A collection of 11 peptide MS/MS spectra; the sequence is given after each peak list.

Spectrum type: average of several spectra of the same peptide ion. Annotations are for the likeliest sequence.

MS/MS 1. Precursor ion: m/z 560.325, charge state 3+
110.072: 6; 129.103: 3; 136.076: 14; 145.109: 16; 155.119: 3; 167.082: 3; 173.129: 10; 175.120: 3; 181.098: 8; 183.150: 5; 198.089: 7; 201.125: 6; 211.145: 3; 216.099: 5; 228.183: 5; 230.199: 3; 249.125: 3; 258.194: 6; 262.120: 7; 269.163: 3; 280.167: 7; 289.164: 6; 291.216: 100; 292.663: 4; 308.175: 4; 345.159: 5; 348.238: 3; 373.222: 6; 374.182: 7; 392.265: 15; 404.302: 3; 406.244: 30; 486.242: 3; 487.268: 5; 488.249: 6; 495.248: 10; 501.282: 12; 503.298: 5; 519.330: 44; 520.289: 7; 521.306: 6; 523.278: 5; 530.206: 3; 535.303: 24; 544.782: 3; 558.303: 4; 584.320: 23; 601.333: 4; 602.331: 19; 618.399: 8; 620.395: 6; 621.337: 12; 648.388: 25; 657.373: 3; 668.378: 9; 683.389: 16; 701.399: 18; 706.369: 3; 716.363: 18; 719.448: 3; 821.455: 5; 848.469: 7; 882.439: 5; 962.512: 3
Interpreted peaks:
291.22,y_1+ +K(itraq4)
406.24,y_2+ +D
520.29,y_3+ +N
621.34,y_4+ +T
821.46,y_6+ +SI
308.18,b_1+ +(itraq4)-Y
535.30,b_3+ +LN
648.39,b_4+ +L
620.40,a_4+
136.08,imm(Y)
145.11,cleaved tag
Peptide: (itraq4)-YLNLPISITNDK(itraq4) (confidence 0.99)

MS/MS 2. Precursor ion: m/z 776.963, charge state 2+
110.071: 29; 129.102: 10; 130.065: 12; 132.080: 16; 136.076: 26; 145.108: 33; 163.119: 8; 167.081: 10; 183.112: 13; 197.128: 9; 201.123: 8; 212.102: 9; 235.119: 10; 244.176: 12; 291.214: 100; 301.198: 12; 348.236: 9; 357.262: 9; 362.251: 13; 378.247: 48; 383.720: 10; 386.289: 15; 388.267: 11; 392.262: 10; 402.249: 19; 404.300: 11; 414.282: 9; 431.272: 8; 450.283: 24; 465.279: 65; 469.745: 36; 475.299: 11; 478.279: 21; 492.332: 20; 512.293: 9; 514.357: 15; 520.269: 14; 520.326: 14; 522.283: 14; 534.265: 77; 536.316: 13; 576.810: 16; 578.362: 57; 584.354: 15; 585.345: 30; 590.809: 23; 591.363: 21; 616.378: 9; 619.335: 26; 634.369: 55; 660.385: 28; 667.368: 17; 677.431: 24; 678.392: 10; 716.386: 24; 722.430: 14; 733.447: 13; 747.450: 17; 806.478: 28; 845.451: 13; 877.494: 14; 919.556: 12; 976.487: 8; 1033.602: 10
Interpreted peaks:
291.21,y_1+ +K(itraq4)
378.25,y_2+ +S
465.28,y_3+ +S
578.36,y_4+ +L
677.43,y_5+ +V
806.48,y_6+ +E
919.56,y_7+ +L
1033.60,y_8+ +N
244.18,b_1+ +(itraq4)-V
357.26,b_2+ +L
520.33,b_3+ +Y
634.37,b_4+ +N
747.45,b_5+ +L
492.33,a_3+
183.11,internal LS-H2O
201.12,internal LS
136.08,imm(Y)
145.11,cleaved tag
Peptide: (itraq4)-VLYNLEVLSSK(itraq4) (confidence 0.99)

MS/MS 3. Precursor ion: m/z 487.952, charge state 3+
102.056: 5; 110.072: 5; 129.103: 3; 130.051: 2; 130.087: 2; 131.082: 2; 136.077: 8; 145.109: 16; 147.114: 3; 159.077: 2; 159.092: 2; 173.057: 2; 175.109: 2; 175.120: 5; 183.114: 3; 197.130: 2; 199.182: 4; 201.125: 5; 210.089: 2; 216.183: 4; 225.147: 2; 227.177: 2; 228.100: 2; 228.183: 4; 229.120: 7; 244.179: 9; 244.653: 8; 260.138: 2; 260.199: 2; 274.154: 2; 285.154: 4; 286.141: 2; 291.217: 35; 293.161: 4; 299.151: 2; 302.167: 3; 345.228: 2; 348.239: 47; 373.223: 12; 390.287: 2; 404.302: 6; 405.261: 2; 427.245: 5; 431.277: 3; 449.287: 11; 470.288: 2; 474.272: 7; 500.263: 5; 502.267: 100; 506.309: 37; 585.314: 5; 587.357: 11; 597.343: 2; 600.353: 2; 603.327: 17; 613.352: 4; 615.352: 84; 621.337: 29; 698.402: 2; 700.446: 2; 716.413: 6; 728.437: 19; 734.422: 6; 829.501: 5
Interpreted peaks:
291.22,y_1+ +K(itraq4)
348.24,y_2+ +G
449.29,y_3+ +T
225.15,y_3++
506.31,y_4+ +G
621.34,y_5+ +D
734.42,y_6+ +I
244.18,b_1+ +(itraq4)-V
373.22,b_2+ +E
502.27,b_3+ +E
615.35,b_4+ +I
728.44,b_5+ +I
431.28,y_3-H2O+
244.65,y_4-H2O++
603.33,y_5-H2O+
302.17,y_5-H2O++
716.41,y_6-H2O+
829.50,y_7-H2O+
597.34,b_4-H2O+
216.18,a_1+
345.23,a_2+
474.27,a_3+
587.36,a_4+
700.45,a_5+
131.08,internal GT-CO
159.08,internal GT
173.06,internal DG
199.18,internal II-CO
201.13,internal ID-CO
227.18,internal II
229.12,internal ID
286.14,internal IDG
102.06,imm(E)
145.11,cleaved tag
Peptide: (itraq4)-VEEIIIDGTGK(itraq4) (confidence 0.99)

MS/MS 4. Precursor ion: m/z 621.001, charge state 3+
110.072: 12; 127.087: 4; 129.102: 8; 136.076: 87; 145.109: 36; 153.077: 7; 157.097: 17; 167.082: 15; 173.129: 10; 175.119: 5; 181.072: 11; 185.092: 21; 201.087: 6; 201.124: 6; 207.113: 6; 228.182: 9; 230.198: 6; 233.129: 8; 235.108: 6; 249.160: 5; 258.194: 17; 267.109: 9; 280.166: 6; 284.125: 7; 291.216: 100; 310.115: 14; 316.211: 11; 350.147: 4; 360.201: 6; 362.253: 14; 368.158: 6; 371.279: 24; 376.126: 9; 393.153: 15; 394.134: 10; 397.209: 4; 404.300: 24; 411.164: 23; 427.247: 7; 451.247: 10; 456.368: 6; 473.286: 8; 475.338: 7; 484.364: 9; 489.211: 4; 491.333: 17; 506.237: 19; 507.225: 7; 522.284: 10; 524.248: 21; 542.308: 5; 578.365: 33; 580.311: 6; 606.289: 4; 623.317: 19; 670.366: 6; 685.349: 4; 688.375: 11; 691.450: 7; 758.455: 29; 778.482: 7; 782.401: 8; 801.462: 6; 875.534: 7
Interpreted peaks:
291.22,y_1+ +K(itraq4)
427.25,y_5++
360.20,b_2+ +(itraq4)-TN
670.37,y_9-H2O++
136.08,imm(Y)
145.11,cleaved tag
Peptide: (itraq4)-TNSGLLYDFVC(cam)RK(itraq4) (confidence 0.90)

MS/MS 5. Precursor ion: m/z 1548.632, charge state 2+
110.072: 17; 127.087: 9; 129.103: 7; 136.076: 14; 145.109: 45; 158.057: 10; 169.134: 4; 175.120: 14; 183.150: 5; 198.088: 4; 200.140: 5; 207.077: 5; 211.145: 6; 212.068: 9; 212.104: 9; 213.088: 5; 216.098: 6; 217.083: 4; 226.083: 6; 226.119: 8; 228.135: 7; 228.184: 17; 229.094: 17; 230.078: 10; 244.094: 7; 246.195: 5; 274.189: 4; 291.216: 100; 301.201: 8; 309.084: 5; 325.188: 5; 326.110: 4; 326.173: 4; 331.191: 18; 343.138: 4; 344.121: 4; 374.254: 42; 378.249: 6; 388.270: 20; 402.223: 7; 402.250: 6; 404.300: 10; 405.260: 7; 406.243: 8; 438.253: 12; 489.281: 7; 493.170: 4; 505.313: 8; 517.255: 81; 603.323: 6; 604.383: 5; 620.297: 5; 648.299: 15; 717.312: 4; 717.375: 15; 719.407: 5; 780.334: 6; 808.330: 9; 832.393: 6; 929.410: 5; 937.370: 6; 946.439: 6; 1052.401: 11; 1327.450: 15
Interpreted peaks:
291.22,y_1+ +K(itraq4)
438.25,y_2+ +M(ox)
331.19,b_1+ +(itraq4)-W
402.22,b_2+ +A
517.26,b_3+ +D
648.30,b_4+ +M
808.33,b_5+ +C(cam)
937.37,b_6+ +E
1052.40,b_7+ +D
1327.45,b_9+ +C(cam)D
274.19,y_1-NH3+
374.25,y_2-CH4SO+
489.28,y_3-CH4SO+
603.32,y_4-CH4SO+
717.38,y_5-CH4SO+
832.39,y_6-CH4SO+
946.44,y_7-CH4SO+
620.30,a_4+
780.33,a_5+
344.12,internal NDN
136.08,imm(Y)
145.11,cleaved tag
Peptide: (itraq4)-WADMC(cam)EDC(cam)DAPLVDTYNDNNDM(ox)K(itraq4) (confidence 0.90)

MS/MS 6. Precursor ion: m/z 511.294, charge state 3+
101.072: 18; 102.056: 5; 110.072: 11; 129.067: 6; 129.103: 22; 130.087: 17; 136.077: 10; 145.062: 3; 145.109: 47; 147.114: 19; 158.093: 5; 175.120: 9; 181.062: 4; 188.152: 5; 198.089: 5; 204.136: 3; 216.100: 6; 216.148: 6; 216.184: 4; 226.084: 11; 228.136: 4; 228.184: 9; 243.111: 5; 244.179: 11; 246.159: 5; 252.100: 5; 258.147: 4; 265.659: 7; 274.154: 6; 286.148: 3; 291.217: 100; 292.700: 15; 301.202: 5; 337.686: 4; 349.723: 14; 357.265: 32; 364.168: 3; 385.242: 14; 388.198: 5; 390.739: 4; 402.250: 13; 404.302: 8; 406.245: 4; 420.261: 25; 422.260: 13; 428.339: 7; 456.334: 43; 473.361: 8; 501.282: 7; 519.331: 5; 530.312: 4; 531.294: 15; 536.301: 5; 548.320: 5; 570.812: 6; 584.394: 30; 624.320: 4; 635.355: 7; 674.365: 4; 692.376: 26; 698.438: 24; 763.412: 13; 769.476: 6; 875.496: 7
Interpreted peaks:
291.22,y_1+ +K(itraq4)
420.26,y_2+ +E
548.32,y_3+ +Q
635.36,y_4+ +S
692.38,y_5+ +G
763.41,y_6+ +A
244.18,b_1+ +(itraq4)-V
357.27,b_2+ +L
456.33,b_3+ +V
584.39,b_4+ +Q
698.44,b_5+ +N
769.48,b_6+ +A
402.25,y_2-H2O+
530.31,y_3-H2O+
531.29,y_3-NH3+
265.66,y_3-H2O++
674.37,y_5-H2O+
337.69,y_5-H2O++
216.18,a_1+
428.34,a_3+
129.07,internal AG
145.06,internal GS
198.09,internal SQ-H2O
216.10,internal SQ
228.14,internal VQ
243.11,internal QN
101.07,imm(Q)
102.06,imm(E)
145.11,cleaved tag
Peptide: (itraq4)-VLVQNAAGSQEK(itraq4) (confidence 0.99)

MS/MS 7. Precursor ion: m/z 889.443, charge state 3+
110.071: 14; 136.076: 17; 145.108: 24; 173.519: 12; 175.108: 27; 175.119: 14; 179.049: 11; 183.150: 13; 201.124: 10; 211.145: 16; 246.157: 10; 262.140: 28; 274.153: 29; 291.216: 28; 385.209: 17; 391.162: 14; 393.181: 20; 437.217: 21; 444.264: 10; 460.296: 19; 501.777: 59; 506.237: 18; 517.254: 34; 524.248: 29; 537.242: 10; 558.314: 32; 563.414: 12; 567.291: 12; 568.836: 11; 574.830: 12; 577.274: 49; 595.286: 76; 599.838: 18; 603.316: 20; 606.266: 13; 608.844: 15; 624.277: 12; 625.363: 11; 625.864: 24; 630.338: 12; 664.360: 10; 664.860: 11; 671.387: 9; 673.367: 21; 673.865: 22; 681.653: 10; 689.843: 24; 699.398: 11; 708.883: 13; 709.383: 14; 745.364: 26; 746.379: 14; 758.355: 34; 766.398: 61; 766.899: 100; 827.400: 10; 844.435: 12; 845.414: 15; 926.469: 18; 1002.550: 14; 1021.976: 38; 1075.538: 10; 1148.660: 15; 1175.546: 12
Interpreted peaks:
291.22,y_1+ +K(itraq4)
563.41,y_2+ +K(itraq4)
460.30,y_5++ +NEI
1148.66,y_7+ +ND
574.83,y_7++
1075.54,y_16++
517.25,b_3+ +(itraq4)-WAD
630.34,b_4+ +I
745.36,b_5+ +D
844.44,b_6+ +V
145.11,cleaved tag
746.38,b_5+ M+1
Peptide: (itraq4)-WADIDVDDDESINDNEIK(itraq4)K(itraq4) (confidence 0.90)

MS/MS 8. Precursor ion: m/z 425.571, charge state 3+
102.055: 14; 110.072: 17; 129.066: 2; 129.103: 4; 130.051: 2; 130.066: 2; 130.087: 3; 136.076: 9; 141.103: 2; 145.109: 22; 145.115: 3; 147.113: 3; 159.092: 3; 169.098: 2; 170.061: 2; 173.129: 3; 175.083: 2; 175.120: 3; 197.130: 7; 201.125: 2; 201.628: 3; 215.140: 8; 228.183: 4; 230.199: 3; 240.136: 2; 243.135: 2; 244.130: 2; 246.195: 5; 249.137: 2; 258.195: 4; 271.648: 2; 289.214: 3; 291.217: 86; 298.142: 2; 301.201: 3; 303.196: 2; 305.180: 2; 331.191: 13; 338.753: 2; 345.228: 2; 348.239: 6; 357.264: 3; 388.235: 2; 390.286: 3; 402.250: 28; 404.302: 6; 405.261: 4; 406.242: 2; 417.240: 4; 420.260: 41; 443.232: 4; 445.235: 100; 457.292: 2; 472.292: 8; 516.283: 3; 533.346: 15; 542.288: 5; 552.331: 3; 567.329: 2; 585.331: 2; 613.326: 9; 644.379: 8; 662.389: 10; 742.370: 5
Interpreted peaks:
291.22,y_1+ +K(itraq4)
420.26,y_2+ +E
533.35,y_3+ +I
662.39,y_4+ +E
331.19,b_1+ +(itraq4)-W
445.24,b_2+ +N
542.29,b_3+ +P
613.33,b_4+ +A
742.37,b_5+ +E
402.25,y_2-H2O+
201.63,y_2-H2O++
644.38,y_4-H2O+
303.20,a_1+
417.24,a_2+
585.33,a_4+
141.10,internal PA-CO
169.10,internal PA
215.14,internal EI-CO
243.14,internal EI
298.14,internal PAE
102.06,imm(E)
159.09,imm(W)
145.11,cleaved tag
Peptide: (itraq4)-WNPAEIEK(itraq4) (confidence 0.99)

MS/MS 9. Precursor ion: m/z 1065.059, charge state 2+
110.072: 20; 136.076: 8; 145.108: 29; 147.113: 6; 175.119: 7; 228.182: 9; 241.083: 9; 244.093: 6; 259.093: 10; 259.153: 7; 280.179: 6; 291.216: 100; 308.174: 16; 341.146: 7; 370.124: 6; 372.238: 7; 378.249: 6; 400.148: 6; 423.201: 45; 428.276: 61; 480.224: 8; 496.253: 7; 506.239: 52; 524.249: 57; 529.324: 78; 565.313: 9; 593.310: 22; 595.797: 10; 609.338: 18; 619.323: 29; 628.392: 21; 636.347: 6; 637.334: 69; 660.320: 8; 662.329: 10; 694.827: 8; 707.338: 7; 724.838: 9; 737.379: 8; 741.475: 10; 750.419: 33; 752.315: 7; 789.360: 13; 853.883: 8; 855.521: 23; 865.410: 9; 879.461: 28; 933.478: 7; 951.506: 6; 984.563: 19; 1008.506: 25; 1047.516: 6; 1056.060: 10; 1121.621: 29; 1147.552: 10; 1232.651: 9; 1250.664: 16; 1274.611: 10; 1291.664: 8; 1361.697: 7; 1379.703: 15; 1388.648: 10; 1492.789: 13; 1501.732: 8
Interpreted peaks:
291.22,y_1+ +K(itraq4)
428.28,y_2+ +H
529.32,y_3+ +T
628.39,y_4+ +V
741.48,y_5+ +L
855.52,y_6+ +N
984.56,y_7+ +E
1121.62,y_8+ +H
1250.66,y_9+ +E
1379.70,y_10+ +E
1492.79,y_11+ +L
308.17,b_1+ +(itraq4)-Y
423.20,b_2+ +D
524.25,b_3+ +T
637.33,b_4+ +L
750.42,b_5+ +L
879.46,b_6+ +E
1008.51,b_7+ +E
1274.61,b_9+ +HE
1388.65,b_10+ +N
694.83,b_10++
1501.73,b_11+ +L
1232.65,y_9-H2O+
1361.70,y_10-H2O+
506.24,b_3-H2O+
619.32,b_4-H2O+
280.18,a_1+
496.25,a_3+
609.34,a_4+
1056.06,precursor-H2O++
241.08,internal EE-H2O
244.09,internal EN
259.09,internal EE
110.07,imm(H)
136.08,imm(Y)
145.11,cleaved tag
Peptide: (itraq4)-YDTLLEEHENLVTHK(itraq4) (confidence 0.99)

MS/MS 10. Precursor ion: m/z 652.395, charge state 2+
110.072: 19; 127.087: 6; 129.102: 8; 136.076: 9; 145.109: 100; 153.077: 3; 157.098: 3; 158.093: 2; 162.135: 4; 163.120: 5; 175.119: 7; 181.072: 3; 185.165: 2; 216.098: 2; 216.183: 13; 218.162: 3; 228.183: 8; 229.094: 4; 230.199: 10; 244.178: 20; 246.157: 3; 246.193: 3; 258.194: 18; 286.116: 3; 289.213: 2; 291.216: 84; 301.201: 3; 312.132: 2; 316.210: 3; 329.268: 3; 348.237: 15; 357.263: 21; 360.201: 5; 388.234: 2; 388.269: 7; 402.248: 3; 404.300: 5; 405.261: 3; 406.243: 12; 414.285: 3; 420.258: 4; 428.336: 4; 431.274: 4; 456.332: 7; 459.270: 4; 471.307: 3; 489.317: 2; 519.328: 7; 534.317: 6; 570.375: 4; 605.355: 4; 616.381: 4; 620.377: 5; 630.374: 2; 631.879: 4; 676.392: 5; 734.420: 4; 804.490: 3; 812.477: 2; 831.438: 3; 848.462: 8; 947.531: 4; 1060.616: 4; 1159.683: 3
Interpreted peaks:
291.22,y_1+ +K(itraq4)
406.24,y_2+ +D
519.33,y_3+ +L
620.38,y_4+ +T
734.42,y_5+ +N
848.46,y_6+ +N
947.53,y_7+ +V
1060.62,y_8+ +L
244.18,b_1+ +(itraq4)-V
357.26,b_2+ +L
456.33,b_3+ +V
570.38,b_4+ +N
388.23,y_2-H2O+
831.44,y_6-NH3+
216.18,a_1+
329.27,a_2+
428.34,a_3+
145.11,cleaved tag
Peptide: (itraq4)-VLVNNTLDK(itraq4) (confidence 0.99)

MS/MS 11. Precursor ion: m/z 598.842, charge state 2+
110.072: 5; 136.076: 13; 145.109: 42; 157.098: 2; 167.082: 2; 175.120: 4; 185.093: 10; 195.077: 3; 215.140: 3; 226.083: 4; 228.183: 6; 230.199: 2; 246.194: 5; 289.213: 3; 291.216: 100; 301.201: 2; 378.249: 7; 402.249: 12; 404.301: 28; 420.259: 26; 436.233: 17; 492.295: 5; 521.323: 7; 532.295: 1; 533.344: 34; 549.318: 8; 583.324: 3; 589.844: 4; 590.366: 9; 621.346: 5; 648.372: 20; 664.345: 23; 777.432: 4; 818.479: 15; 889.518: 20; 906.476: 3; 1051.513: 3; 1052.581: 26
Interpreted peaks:
291.22,y_1+ +K(itraq4)
420.26,y_2+ +E
533.34,y_3+ +I
648.37,y_4+ +D
818.48,y_6+ +GI
889.52,y_7+ +A
436.23,b_3+ +(itraq4)-YAG
549.32,b_4+ +I
664.35,b_5+ +D
777.43,b_6+ +I
906.48,b_7+ +E
402.25,y_2-H2O+
521.32,a_4+
589.84,precursor-H2O++
136.08,imm(Y)
145.11,cleaved tag
Peptide: (itraq4)-YAGIDIEK(itraq4) (confidence 0.99)

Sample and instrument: Species sampled: Plasmodium falciparum. Fragmentation method: HCD.